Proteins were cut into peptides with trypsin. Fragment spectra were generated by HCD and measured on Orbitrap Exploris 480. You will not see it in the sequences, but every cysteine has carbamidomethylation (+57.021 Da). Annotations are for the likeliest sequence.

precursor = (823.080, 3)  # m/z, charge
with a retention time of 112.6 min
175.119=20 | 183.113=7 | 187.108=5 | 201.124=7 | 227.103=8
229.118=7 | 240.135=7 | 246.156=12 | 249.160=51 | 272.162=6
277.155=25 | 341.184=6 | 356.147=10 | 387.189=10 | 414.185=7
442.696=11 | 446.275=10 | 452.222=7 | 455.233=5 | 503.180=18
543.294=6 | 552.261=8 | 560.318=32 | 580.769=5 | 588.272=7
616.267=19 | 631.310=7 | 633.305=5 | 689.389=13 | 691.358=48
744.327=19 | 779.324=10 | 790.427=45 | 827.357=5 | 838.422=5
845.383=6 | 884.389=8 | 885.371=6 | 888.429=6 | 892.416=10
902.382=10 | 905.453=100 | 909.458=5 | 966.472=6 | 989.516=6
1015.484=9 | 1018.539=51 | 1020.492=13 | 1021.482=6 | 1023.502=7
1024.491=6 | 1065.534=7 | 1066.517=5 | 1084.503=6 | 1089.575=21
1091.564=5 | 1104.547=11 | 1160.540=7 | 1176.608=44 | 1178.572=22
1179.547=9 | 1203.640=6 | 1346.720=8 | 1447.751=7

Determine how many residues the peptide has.
The peptide has 22 residues.

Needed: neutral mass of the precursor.
2466.218 Da, from (m/z − 1.00728) × 3.

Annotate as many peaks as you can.
y(1) +R 175.119; y(2) +A 246.156; y(4) +SI 446.275; y(5) +N 560.318; y(6) +M 691.358; y(7) +V 790.427; y(8) +D 905.453; y(9) +I 1018.539; y(10) +A 1089.575; y(11) +S 1176.608; y(13) +GI 1346.720; y(14) +T 1447.751; b(2) +IY 277.155; b(6) 779.324; b(7) +I 892.416; y(5)-NH3 543.294; y(8)-NH3 888.429; b(10)-H2O 1160.540; a(2) 249.160; internal-IS-H2O 183.113; internal-IS 201.124; internal-PE 227.103; internal-ID 229.118; internal-TGI 272.162; internal-PEE 356.147; internal-SAID 387.189; internal-PEEM[+15.9949] 503.180; internal-PEEM[+15.9949]I 616.267; internal-PEEM[+15.9949]IQ 744.327

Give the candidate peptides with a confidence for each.
IYPEEM[+15.9949]IQTGISAIDVMNSIAR
Estimated confidence: confident

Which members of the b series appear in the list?
b2, b6 and b7.

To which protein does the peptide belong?
Vacuolar proton pump subunit B (B3VBE3), residues 147 to 168 (other genes whose proteins hold it: 1).

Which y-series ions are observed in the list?
y1, y2, y4, y5, y6, y7, y8, y9, y10, y11, y13 and y14.

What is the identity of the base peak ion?
Ion y(8) is the peak at m/z 905.453: the last 8 residues (DVMNSIAR), charge 1+.